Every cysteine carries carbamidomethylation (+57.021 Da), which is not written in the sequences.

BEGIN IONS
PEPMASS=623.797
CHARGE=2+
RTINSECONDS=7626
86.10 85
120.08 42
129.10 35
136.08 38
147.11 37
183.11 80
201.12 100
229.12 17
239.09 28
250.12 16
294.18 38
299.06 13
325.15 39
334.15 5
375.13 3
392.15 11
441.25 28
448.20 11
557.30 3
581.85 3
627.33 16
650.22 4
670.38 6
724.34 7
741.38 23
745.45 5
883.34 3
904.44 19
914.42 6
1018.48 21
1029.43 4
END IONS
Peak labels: y1 +K (147.11) | y2 +F (294.18) | y3 +F (441.25) | y4 +W (627.33) | y5 +N (741.38) | y6 +Y (904.44) | y7 +N (1018.48) | b2 +EV (229.12) | y1-18 (129.10) | b3-18 (325.15) | a2 (201.12) | int(WF) (334.15) | int(NWF) (448.20) | immonium F (120.08) | immonium Y (136.08)
Suggested sequence: EVNYNWFFK
Confidence: 0.99
Competing matches: -
Elemental formula: C62H79N13O15
Calculated monoisotopic mass: 1245.5819 Da
Bond coverage: 7 of 8
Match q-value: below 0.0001
Taxon: Caenorhabditis elegans
Order taken from the database: E1-V2

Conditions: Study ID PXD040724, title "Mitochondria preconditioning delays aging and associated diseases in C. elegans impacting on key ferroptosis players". The biological material was derived from Caenorhabditis elegans. The sample: material: whole worms; extract: tryptic digest of worm lysate. The peptides result from digestion with trypsin. Data acquired on Q Exactive.